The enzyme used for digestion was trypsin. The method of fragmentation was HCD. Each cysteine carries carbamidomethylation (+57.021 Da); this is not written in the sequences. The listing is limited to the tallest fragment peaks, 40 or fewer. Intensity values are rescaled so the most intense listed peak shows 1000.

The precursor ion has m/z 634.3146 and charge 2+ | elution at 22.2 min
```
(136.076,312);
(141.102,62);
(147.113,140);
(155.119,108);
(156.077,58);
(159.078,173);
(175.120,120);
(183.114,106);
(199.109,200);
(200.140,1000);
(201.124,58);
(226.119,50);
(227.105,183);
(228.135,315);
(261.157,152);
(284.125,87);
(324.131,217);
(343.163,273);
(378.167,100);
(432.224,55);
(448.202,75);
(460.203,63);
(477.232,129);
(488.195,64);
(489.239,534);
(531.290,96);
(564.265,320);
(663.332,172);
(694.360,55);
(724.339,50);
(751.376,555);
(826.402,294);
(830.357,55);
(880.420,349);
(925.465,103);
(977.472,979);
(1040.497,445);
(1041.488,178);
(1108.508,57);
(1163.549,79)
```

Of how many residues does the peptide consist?
The peptide has 11 residues.

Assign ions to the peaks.
a(2)+ = 200.140 | y(9)+ = 1040.497 | y(5)+ = 564.265 | b(2)+ = 228.135 | immonium Y = 136.076 | y(7)+ = 826.402 | b(3)+ = 343.163 | y(6)+ = 663.332 | y(2)+ = 261.157 | y(1)+ = 147.113 | y(4)+ = 477.232 | y(8)+ = 925.465 | int(DVY) = 378.167 | y(4)-NH3+ = 460.203

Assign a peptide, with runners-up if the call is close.
NIDVYVSSENK
Confidence: near certain
Likely interfering peptide: SAMPEGYVQER, charge 2, m/z 633.80; its peaks: b(2)+ = 159.078 | y(1)+ = 175.120 | y(3)+ = 432.224 | y(4)+ = 531.290 | y(6)+ = 751.376 | y(7)+ = 880.420 | y(8)+ = 977.472 | y(9)+ = 1108.508